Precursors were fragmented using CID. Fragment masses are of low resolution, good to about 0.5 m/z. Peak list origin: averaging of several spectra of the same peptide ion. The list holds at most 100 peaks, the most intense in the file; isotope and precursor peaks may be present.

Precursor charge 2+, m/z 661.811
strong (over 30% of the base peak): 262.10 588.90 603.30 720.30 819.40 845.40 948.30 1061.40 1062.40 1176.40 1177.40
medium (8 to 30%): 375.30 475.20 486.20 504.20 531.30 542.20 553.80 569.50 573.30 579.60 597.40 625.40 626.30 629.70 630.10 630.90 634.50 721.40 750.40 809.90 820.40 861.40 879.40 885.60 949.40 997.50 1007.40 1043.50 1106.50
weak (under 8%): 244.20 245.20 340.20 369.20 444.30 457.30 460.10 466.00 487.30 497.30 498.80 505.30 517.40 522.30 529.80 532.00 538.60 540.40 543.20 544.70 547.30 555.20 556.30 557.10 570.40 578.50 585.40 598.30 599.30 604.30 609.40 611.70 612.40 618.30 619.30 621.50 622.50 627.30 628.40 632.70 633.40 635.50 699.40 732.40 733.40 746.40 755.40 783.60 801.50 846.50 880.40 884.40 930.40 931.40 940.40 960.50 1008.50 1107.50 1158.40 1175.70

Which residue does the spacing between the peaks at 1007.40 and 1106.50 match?
Delta = 99.10; match: valine (V) (residue mass 99.07).

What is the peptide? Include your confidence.
TDVKEM(ox)VELDQ
Probability: 0.99
Not ruled out: none

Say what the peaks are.
1061.40 b9, 819.40 b7, 1176.40 b10, 948.30 b8, 1177.40 b10 M+1, 1062.40 b9 M+1, 262.10 y2, 603.30 y5, 588.90 b10²⁺, 720.30 b6, 504.20 y4, 820.40 b7 M+1, 949.40 b8 M+1, 1007.40 y8, 879.40 y7, 375.30 y3, 1106.50 y9, 531.30 b9²⁺, 573.30 b5, 553.80 y9²⁺, 486.20 y4-H2O, 1043.50 b9-H2O, 861.40 y7-H2O, 721.40 b6 M+1, 750.40 y6, 604.30 y5 M+1, 555.20 b5-H2O, 930.40 b8-H2O, 505.30 y4 M+1, 1008.50 y8 M+1, 1107.50 y9 M+1, 732.40 y6-H2O, 444.30 b4, 880.40 y7 M+1

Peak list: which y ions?
y2, y3, y4, y5, y6, y7, y8 and y9.

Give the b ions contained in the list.
b4, b5, b6, b7, b8, b9 and b10.